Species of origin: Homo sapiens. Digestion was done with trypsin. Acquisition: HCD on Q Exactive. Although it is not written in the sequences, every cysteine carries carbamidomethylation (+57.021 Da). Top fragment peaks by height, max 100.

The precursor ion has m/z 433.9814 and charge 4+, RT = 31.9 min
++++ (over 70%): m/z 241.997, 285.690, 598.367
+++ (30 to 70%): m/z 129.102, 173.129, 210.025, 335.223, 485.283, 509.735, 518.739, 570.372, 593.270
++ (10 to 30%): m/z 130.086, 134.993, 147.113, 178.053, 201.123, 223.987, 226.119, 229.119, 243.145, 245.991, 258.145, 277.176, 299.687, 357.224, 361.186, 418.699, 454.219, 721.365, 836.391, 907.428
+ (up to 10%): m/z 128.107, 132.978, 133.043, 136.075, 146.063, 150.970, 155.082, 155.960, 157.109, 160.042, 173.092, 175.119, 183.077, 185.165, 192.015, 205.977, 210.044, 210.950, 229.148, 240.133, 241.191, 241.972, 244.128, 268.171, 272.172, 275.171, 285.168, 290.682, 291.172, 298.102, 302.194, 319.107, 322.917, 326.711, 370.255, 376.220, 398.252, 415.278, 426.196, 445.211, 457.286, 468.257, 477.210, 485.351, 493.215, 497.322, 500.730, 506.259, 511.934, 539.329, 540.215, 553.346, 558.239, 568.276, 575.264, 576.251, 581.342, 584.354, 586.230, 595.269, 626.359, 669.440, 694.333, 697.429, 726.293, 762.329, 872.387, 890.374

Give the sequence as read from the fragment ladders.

The neutral mass calculated from the precursor m/z 433.9814 and charge 4+ is 1731.896 Da.

y-ion ladder, read starting at the C-terminus, from H2O plus a proton (19.018):
y1 147.113: +128.095 = K
y2 275.171: +128.058 = Q
y3 376.220: +101.049 = T
y5 593.270: +217.050 = perhaps C(+57.02) + G (order unknown)
y6 721.365: +128.095 = K
y7 836.391: +115.026 = D
y8 907.428: +71.037 = A
What remains between the final y ion and the whole peptide (MH+)? 825.48 = a gap of unknown composition

The b series goes from the N-terminus, and its starting value is a proton (1.007):
b2 201.123: +200.116 = perhaps L/I + S, or T + V (order unknown)
b3 357.224: +156.101 = R
b4 485.283: +128.059 = Q
b5 598.367: +113.084 = L/I
b6 697.429: +99.062 = V

The complement of y 907.428 lies 129.05 from b 697.429: E

Putting the steps together: [200.116]RQLVEADK[217.050]TQK. This is not a full sequence. Each L may be isoleucine.

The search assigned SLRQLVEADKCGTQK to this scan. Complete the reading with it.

- SL: calculated 200.116, observed 200.116
- C[Carbamidomethyl]G: calculated 217.052, observed 217.050
Whole peptide: calculated 1731.894 Da, measured 1731.896.

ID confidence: 99%
Fragment matches:
m/z 129.102: y1-H2O
m/z 130.086: y1-NH3
m/z 133.043: imm. C(cam)
m/z 147.113: y1
m/z 173.129: a2
m/z 201.123: b2
m/z 229.119: int. VE
m/z 243.145: b4^2+
m/z 244.128: int. DK
m/z 258.145: y2-NH3
m/z 275.171: y2
m/z 285.168: int. RQ
m/z 290.682: b5-H2O^2+
m/z 291.172: b5-NH3^2+
m/z 299.687: b5^2+
m/z 319.107: int. CGT
m/z 357.224: b3
m/z 361.186: y6^2+
m/z 376.220: y3
m/z 398.252: int. LRQ
m/z 418.699: y7^2+
m/z 445.211: y8-H2O^2+
m/z 454.219: y8^2+
m/z 457.286: a4
m/z 468.257: b4-NH3
m/z 485.283: b4
m/z 497.322: int. RQLV
m/z 509.735: y9-H2O^2+
m/z 518.739: y9^2+
m/z 568.276: y10^2+
m/z 570.372: a5
m/z 575.264: y5-H2O
m/z 581.342: b5-NH3
m/z 593.270: y5
m/z 598.367: b5
m/z 669.440: a6
m/z 697.429: b6
m/z 721.365: y6
m/z 836.391: y7
m/z 907.428: y8